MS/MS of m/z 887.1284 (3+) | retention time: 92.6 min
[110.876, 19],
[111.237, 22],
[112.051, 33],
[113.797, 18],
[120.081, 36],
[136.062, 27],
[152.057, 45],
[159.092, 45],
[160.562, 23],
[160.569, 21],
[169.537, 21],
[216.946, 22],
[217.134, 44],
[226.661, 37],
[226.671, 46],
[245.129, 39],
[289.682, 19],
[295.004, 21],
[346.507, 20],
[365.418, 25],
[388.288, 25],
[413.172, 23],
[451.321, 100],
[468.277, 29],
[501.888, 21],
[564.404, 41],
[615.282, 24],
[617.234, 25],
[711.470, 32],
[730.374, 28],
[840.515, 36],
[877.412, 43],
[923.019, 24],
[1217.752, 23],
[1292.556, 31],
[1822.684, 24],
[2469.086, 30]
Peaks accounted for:
451.32 y1
564.40 y2
711.47 y3
840.52 y4
468.28 b1
730.37 b3
877.41 b4
1292.56 b8
120.08 immonium F
159.09 immonium W
Candidates, best first:
1. (+304.21)-YFDM(+15.99)WGGDVAPFIEFLK(+304.21), probability 0.99
Mods: a TMTpro tag on the N-terminus, oxidation on M4 and a TMTpro tag on K17; Chemical formula: C116[13C]14H185N21[15N]4O32S; Theoretical neutral mass: 2658.3689 Da; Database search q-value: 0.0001; Source protein: Protein FAM3C (FAM3C, Q92520); Organism: Homo sapiens; Residues the ladder does not order: F2-D3, W5-D8, V9-I13

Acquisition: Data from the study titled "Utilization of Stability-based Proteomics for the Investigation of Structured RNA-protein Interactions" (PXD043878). The sample is from Homo sapiens. Conditions of this sample: strain: LNCaP; material: nuclear lysate. Proteolysis was carried out with trypsin. Peptides were fragmented with HCD and the spectra were recorded on Orbitrap Exploris 480.